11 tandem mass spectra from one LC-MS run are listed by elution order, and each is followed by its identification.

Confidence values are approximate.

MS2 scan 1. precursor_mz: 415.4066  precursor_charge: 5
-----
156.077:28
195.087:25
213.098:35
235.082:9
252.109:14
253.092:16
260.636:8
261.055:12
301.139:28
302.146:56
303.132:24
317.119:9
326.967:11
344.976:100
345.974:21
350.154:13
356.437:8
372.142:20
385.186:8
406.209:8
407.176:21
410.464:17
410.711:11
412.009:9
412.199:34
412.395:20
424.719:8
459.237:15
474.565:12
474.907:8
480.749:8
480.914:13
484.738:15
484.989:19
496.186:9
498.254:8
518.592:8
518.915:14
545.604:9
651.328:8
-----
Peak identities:
* 213.098 = y2
* 156.077 = y1
* 195.087 = y2-18
* 407.176 = y4
* 253.092 = b2
* 252.109 = internal GHG
* 350.154 = y3
* 496.186 = b4
* 235.082 = b2-18
* 412.009 = precursor-17^5
* 518.592 = b12^3
* 260.636 = y5^2
Best hit: HDWGHEKQRKHNLGHGH
Estimated confidence: 90%
Lower-ranked matches: -
Mods: none
Neutral mass: 2071.997 Da

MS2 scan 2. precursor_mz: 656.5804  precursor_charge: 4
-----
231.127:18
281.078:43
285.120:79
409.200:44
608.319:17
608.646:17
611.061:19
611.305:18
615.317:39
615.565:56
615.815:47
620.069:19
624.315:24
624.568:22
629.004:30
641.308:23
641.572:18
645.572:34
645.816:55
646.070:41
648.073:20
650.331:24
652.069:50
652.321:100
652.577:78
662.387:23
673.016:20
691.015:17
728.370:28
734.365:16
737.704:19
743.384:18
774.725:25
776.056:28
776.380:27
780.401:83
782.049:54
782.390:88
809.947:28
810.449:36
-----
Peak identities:
* 652.321 = precursor-17^4
* 780.401 = b19^3
* 285.120 = y2
* 652.577 = precursor-17^4 M+1
* 652.069 = precursor-18^4
* 409.200 = b3
* 673.016 = b16^3
* 737.704 = b18^3
* 608.319 = b14^3
Best hit: RHDWGHEKQRKHNLGHGHKHE
Estimated confidence: 90%
Lower-ranked matches: -
Mods: none
Neutral mass: 2622.292 Da

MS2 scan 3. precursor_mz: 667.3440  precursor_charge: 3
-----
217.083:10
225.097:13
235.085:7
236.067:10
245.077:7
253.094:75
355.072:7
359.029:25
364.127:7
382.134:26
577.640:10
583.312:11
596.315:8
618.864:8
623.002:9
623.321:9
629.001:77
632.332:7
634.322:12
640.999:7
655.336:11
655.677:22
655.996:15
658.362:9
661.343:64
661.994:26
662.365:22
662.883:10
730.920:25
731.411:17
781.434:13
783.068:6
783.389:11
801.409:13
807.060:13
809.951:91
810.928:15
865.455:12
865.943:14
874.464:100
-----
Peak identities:
* 874.464 = y16^2
* 809.951 = y15^2
* 629.001 = y17^3
* 253.094 = b2
* 661.343 = precursor-18^3
* 382.134 = b3
* 730.920 = y13^2
* 865.943 = y16-17^2
* 781.434 = y14^2
* 225.097 = a2
* 865.455 = y16-18^2
* 583.312 = y16^3
* 618.864 = y11^2
* 235.085 = b2-18
* 364.127 = b3-18
Best hit: DHEGTHSTKRGHAKSRPV
Estimated confidence: 90%
Lower-ranked matches: -
Mods: none
Neutral mass: 1999.010 Da

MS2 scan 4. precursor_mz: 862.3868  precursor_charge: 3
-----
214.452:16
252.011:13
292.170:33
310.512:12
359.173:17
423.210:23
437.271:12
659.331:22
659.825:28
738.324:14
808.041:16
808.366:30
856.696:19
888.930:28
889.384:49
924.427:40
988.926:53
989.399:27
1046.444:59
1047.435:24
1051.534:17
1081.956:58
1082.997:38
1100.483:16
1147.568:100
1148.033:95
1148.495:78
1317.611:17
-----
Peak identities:
* 1046.444 = y20^2
* 1081.956 = y21^2
* 988.926 = y19^2
* 924.427 = y18^2
* 292.170 = b2
* 808.366 = y15-17^2
* 423.210 = b3
* 659.331 = y12^2
* 856.696 = precursor-17^3
* 1051.534 = y10
* 808.041 = y23^3
* 738.324 = b6
Best hit: YKMADEAGSEADHEGTHSTKRGHA
Estimated confidence: 90%
Lower-ranked matches: -
Mods: none
Neutral mass: 2584.139 Da

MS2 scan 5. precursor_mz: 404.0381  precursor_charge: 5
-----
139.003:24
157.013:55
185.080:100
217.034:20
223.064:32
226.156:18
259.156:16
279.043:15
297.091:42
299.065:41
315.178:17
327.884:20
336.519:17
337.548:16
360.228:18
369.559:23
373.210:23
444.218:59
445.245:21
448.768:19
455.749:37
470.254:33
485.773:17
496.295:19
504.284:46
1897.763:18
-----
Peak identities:
* 444.218 = b4
* 504.284 = y9^2
* 455.749 = y8^2
* 470.254 = y4
* 369.559 = b10^3
* 373.210 = y3
* 448.768 = b8^2
* 315.178 = b3
* 336.519 = y9^3
Best hit: RGTEPKVKLPPKSQPPEK
Estimated confidence: 90%
Lower-ranked matches: -
Mods: none
Neutral mass: 2015.154 Da

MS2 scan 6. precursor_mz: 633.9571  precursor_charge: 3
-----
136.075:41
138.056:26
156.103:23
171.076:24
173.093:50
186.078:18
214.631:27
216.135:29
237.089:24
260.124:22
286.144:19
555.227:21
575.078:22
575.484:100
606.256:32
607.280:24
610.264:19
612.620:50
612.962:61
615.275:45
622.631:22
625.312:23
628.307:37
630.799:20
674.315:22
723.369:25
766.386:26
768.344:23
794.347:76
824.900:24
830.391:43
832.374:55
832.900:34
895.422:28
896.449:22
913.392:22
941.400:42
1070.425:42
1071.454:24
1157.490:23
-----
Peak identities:
* 794.347 = b7
* 832.374 = b14^2
* 612.620 = precursor-64^3
* 615.275 = y5
* 830.391 = y7
* 941.400 = b8
* 1070.425 = b9
* 136.075 = imm Y
* 606.256 = b5
* 237.089 = y2
* 768.344 = b13^2
* 1157.490 = b10
Best hit: YNRGDSTFESKSYKM(+15.99)A
Estimated confidence: 99%
Lower-ranked matches: -
Mods: oxidation on M15
Neutral mass: 1898.849 Da

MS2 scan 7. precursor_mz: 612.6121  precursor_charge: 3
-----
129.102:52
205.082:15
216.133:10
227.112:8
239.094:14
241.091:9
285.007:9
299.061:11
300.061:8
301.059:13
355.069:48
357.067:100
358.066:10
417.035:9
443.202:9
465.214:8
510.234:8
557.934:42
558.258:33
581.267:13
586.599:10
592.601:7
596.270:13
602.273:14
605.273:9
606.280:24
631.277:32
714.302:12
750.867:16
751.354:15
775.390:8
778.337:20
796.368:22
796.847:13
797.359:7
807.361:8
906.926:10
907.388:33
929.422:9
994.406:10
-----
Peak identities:
* 907.388 = b8
* 631.277 = b6
* 778.337 = b7
* 750.867 = b13^2
* 205.082 = y2
* 596.270 = b11-18^2
* 714.302 = y6
* 994.406 = b9
* 443.202 = b4
* 929.422 = y8
* 605.273 = b11^2
* 807.361 = b14-18^2
* 465.214 = y8^2
* 510.234 = internal SYKM
Best hit: NRGDSTFESKSYKMAD
Estimated confidence: 99%
Lower-ranked matches: -
Mods: none
Neutral mass: 1834.814 Da

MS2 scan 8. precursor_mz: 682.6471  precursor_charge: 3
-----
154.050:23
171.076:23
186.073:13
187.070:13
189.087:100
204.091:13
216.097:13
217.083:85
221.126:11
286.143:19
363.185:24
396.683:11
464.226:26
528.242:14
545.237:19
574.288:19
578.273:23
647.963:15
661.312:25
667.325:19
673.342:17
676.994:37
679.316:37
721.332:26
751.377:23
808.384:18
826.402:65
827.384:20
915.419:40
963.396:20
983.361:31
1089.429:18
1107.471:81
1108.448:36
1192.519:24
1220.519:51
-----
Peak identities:
* 189.087 = a2
* 217.083 = b2
* 1107.471 = b11
* 826.402 = y7
* 1220.519 = b12
* 915.419 = y17^2
* 679.316 = y6
* 464.226 = y4
* 661.312 = y6-18
* 363.185 = y3
* 578.273 = y5
* 963.396 = b9
* 1089.429 = b11-18
* 808.384 = y7-18
* 216.097 = internal TN
Best hit: SETESRGSESGIFTNTKES
Estimated confidence: 90%
Lower-ranked matches: -
Mods: none
Neutral mass: 2044.919 Da

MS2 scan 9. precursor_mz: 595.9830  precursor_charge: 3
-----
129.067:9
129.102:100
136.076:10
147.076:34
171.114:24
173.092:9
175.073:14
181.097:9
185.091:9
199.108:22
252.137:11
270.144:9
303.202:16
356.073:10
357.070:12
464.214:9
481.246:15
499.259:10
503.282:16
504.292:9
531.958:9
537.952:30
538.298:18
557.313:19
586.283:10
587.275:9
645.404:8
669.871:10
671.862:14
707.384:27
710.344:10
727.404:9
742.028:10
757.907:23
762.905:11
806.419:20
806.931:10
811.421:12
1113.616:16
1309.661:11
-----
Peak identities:
* 147.076 = a2
* 707.384 = y15^2
* 757.907 = y16^2
* 806.419 = b17^2
* 557.313 = y11^2
* 1113.616 = y11
* 303.202 = y3
* 175.073 = b2
* 671.862 = y14^2
* 270.144 = internal PTA
* 645.404 = y7
Best hit: SSPTAAGTPNKETAGLKVG
Estimated confidence: 90%
Lower-ranked matches: -
Mods: none
Neutral mass: 1784.927 Da

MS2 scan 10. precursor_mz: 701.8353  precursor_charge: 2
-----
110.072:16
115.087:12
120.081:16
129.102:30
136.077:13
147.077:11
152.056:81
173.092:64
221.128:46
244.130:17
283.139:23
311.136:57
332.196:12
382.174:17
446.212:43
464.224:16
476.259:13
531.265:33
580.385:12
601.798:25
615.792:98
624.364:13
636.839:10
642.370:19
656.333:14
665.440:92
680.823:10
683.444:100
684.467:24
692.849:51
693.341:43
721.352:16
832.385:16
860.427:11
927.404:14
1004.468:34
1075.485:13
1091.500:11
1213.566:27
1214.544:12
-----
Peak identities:
* 615.792 = b12^2
* 173.092 = y2
* 311.136 = b4
* 1004.468 = y9-17
* 1213.566 = b12-17
* 601.798 = y12-18^2
* 283.139 = a4
* 382.174 = b5
* 120.081 = imm F
* 721.352 = y6
* 927.404 = b10
* 476.259 = y4
* 860.427 = y7-17
Best hit: (-17.03)-QAGAAGSRMNFRPG
Estimated confidence: 90%
Lower-ranked matches: -
Mods: cyclisation to pyroglutamate on the N-terminus
Neutral mass: 1401.656 Da

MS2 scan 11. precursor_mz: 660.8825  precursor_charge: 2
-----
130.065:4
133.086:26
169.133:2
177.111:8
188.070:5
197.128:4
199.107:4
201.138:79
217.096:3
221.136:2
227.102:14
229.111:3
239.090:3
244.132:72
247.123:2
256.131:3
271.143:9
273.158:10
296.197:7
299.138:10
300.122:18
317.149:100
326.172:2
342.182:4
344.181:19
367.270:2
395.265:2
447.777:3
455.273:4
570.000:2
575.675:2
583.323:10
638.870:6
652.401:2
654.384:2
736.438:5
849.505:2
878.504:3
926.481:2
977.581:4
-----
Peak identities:
* 344.181 = y3
* 296.197 = b3
* 736.438 = b7
* 197.128 = b2
* 977.581 = b9
* 395.265 = b4
* 367.270 = a4
* 169.133 = a2
* 326.172 = y3-18
Best hit: PVVVPPFLQPEV
Estimated confidence: 90%
Lower-ranked matches: -
Mods: none
Neutral mass: 1319.750 Da

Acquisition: Sample origin: Homo sapiens. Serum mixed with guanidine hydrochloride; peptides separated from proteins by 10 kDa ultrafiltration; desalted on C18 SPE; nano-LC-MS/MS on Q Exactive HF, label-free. Sample conditions: material: blood serum; clinical group: healthy; extract: endogenous peptides (below 10 kDa ultrafiltrate, C18 desalted). The peptides were measured without protease digestion. The spectra were recorded on Q Exactive HF.